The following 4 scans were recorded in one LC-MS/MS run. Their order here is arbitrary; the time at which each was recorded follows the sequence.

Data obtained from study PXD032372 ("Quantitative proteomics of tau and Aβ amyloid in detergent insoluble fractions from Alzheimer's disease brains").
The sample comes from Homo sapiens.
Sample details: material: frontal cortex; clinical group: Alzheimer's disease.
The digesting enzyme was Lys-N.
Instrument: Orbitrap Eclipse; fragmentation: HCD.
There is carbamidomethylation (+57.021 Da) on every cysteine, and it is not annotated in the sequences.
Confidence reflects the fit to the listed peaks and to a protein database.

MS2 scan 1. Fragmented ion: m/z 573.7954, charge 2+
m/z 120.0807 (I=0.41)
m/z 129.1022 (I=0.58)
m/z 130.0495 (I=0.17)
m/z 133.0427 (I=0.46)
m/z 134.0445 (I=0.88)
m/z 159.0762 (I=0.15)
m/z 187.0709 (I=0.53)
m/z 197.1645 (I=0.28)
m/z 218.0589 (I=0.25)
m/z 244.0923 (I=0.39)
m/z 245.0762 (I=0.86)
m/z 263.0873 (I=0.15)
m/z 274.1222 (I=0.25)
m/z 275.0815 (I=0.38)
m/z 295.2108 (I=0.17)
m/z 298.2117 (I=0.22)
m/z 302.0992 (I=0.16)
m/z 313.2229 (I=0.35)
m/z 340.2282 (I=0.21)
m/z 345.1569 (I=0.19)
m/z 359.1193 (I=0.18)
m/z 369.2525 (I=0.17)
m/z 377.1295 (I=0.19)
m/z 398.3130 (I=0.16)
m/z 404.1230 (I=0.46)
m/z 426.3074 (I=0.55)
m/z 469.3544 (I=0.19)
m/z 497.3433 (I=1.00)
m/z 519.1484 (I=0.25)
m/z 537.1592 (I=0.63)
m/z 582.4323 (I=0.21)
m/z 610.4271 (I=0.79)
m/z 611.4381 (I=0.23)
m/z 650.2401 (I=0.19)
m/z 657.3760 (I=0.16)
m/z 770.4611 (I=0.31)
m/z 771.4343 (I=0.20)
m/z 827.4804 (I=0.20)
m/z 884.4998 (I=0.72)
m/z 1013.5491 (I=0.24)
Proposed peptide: KALLALCGGED (0.99)
Peak identities:
immonium C(cam): 133.0427
y1: 134.0445
internal GE-CO: 159.0762
internal GE: 187.0709
internal CG: 218.0589
internal GGE: 244.0923
y2-H2O: 245.0762
y2: 263.0873
internal LC: 274.1222
internal CGG: 275.0815
b3-H2O: 295.2108
internal ALL: 298.2117
y3-H2O: 302.0992
b3: 313.2229
internal ALC: 345.1569
y4-H2O: 359.1193
y4: 377.1295
a4: 398.3130
internal CGGE: 404.1230
b4: 426.3074
b5: 497.3433
y5-H2O: 519.1484
y5: 537.1592
a6: 582.4323
b6: 610.4271
y6: 650.2401
b7: 770.4611
b8: 827.4804
b9: 884.4998
b10: 1013.5491
Elution time: 59.1 minutes

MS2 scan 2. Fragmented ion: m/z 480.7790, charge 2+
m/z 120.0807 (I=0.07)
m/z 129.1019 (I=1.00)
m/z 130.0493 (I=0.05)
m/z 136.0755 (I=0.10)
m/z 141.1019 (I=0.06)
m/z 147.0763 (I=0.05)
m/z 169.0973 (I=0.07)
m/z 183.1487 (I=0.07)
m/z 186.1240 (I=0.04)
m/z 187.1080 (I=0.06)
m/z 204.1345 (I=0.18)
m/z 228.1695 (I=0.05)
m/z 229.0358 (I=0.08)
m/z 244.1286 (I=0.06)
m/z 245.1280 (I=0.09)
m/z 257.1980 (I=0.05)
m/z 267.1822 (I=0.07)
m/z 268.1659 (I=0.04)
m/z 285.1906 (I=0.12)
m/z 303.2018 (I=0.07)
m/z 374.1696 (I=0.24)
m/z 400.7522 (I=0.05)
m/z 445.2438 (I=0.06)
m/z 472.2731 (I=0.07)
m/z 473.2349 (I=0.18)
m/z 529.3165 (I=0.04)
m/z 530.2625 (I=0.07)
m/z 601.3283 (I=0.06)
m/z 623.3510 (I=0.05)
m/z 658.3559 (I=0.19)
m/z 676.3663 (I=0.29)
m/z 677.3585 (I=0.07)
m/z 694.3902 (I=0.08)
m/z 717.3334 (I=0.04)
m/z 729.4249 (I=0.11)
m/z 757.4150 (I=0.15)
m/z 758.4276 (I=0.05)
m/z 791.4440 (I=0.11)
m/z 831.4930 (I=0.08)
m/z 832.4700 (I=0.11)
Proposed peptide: KGVPFEVKG (0.99)
Peak identities:
immonium F: 120.0807
b2-NH3: 169.0973
b2: 186.1240
y2-NH3: 187.1080
y2: 204.1345
a3: 257.1980
b3-H2O: 267.1822
b3-NH3: 268.1659
b3: 285.1906
y3: 303.2018
internal PFE: 374.1696
precursor-NH3^2: 472.2731
b5: 529.3165
b6: 658.3559
y6: 676.3663
a7: 729.4249
b7: 757.4150
y8: 832.4700
Elution time: 33.8 minutes

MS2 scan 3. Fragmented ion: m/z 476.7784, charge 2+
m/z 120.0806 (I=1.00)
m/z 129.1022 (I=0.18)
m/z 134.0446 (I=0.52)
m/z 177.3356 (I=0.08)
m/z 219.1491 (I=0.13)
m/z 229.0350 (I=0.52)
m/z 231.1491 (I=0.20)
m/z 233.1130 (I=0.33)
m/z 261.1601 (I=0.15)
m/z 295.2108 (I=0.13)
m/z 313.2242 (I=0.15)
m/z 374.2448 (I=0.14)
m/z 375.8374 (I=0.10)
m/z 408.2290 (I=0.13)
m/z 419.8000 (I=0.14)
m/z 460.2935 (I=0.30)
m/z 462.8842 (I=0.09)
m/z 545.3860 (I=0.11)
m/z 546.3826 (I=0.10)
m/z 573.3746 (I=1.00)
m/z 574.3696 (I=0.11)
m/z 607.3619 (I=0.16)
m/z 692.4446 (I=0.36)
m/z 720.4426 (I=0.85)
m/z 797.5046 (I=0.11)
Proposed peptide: KAIFLFVD (0.99)
Peak identities:
immonium F: 120.0806
y1: 134.0446
y2: 233.1130
internal IF: 261.1601
b3-H2O: 295.2108
b3: 313.2242
internal IFL: 374.2448
internal FLF: 408.2290
b4: 460.2935
b5: 573.3746
a6: 692.4446
b6: 720.4426
Elution time: 89.9 minutes

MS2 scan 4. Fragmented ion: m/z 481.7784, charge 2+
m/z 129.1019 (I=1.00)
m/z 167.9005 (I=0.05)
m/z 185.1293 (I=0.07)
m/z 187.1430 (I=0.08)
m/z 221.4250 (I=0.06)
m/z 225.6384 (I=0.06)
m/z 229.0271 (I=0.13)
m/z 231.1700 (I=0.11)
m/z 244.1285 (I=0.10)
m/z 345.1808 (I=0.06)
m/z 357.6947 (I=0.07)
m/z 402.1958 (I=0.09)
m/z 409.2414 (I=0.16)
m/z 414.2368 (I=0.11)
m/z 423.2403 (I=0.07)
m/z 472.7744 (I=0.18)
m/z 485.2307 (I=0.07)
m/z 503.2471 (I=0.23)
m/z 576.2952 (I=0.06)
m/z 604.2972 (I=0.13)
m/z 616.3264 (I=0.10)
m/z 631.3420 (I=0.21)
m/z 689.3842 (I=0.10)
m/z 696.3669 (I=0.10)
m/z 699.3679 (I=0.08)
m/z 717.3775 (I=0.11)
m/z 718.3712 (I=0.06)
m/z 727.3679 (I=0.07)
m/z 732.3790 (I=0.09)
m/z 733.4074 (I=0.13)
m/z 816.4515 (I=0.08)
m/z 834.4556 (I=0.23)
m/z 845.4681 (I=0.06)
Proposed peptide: KTGTDKTLV (0.99)
Peak identities:
y2: 231.1700
b7-H2O^2: 357.6947
internal GTDK: 402.1958
b8-H2O^2: 414.2368
b8^2: 423.2403
precursor-H2O^2: 472.7744
b5-H2O: 485.2307
b5: 503.2471
b6: 631.3420
b7: 732.3790
y7: 733.4074
y8-H2O: 816.4515
y8: 834.4556
b8: 845.4681
Elution time: 20.7 minutes